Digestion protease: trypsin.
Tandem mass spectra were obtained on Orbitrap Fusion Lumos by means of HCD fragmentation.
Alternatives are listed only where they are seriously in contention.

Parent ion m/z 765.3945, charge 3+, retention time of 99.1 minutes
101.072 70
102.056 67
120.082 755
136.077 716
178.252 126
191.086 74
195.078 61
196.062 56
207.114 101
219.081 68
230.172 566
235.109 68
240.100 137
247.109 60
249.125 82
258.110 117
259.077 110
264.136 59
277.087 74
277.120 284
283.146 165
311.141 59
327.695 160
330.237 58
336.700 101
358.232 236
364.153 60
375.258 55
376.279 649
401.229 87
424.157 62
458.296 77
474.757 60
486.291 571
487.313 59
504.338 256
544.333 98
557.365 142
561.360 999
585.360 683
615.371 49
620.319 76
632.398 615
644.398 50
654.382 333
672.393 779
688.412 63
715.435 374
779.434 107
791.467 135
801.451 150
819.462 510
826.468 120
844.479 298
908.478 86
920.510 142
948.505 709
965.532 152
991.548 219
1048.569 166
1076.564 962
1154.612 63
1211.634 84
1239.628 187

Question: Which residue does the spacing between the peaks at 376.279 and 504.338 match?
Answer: A residue mass of 128.059, that of glutamine (Q), matches the observed gap of 128.059.

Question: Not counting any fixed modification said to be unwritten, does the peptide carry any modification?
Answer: Yes (a TMT 6/10/11-plex tag on the N-terminus, oxidation on M11 and a TMT 6/10/11-plex tag on K15).

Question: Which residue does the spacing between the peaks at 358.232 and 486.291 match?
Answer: A residue mass of 128.059, that of glutamine (Q), matches the observed gap of 128.059.

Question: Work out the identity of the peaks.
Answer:
376.279 y_1 +K[TMT6plex]
504.338 y_2 +Q
561.360 y_3 +G
632.398 y_4 +A
779.434 y_5 +M[Oxidation]
908.478 y_6 +E
358.232 b_1 +[TMT6plex]-Q
486.291 b_2 +Q
585.360 b_3 +V
672.393 b_4 +S
819.462 b_5 +F
948.505 b_6 +E
1076.564 b_7 +Q
1239.628 b_8 +Y
487.313 y_2-17
544.333 y_3-17
615.371 y_4-17
715.435 y_5-64
844.479 y_6-64
991.548 y_7-64
1154.612 y_8-64
654.382 b_4-18
801.451 b_5-18
330.237 a_1
458.296 a_2
557.365 a_3
644.398 a_4
791.467 a_5
920.510 a_6
1048.569 a_7
1211.634 a_8
191.086 int M[Oxidation]A-28
207.114 int SF-28
219.081 int M[Oxidation]A
235.109 int SF
240.100 int EQ-18
249.125 int FE-28
258.110 int EQ
259.077 int EM[Oxidation]-18
277.087 int EM[Oxidation]
277.120 int FE
283.146 int YF-28
311.141 int YF
364.153 int SFE
424.157 int FEM[Oxidation]
101.072 imm(Q)
102.056 imm(E)
120.082 imm(F)
136.077 imm(Y)
230.172 cleaved tag

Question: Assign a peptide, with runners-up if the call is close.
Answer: {"[TMT6plex]-QQVSFEQYFEM[Oxidation]AGQK[TMT6plex]": 0.99}

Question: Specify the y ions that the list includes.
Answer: y1, y2, y3, y4, y5 and y6.